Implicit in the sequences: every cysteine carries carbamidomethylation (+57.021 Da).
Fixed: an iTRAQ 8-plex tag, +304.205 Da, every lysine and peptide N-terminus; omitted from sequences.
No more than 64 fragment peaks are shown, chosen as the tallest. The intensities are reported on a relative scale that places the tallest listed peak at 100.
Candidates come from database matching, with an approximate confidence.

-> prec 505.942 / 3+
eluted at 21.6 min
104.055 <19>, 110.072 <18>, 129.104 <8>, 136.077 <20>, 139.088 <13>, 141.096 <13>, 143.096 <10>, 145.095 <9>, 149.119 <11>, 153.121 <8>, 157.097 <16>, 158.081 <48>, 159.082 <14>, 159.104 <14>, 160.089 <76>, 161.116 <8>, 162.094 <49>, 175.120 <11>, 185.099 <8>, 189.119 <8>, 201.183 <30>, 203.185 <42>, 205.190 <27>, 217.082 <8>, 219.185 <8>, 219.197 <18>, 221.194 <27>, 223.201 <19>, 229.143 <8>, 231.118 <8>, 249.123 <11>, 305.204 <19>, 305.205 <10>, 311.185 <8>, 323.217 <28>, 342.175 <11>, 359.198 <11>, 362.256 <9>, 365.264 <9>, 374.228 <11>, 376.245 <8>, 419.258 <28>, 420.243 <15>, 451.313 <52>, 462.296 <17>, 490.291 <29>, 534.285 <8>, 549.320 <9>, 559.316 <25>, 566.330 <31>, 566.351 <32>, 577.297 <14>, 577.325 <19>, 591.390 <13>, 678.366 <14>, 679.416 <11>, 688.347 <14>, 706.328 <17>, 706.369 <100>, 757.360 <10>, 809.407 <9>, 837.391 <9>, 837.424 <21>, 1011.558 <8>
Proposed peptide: NASEMIDK - very high
Molecular formula: C50[13C]14H110N16[15N]2O21S | Calculated monoisotopic mass: 1514.8224 Da | Intensity explained: 30% | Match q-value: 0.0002 | Protein match: ATP synthase subunit gamma (ATP5F1C, A0ABI7YGW2) | Residues: 263-270
Peaks accounted for:
- y1, 451.313
- y2, 566.351
- b1, 419.258
- b2, 490.291
- b3, 577.325
- b4, 706.369
- b5, 837.424
- b3-H2O, 559.316
- b4-H2O, 688.347
- a2, 462.296
- a3, 549.320
- imm(M), 104.055

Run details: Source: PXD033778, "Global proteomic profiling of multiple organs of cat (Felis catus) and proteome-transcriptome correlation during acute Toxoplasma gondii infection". Sample: Felis catus. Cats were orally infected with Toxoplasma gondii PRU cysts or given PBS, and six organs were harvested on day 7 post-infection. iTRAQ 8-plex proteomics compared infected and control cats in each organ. Recorded for this sample: time: 7 days post-infection. Digested with trypsin. MS instrument: TripleTOF 5600.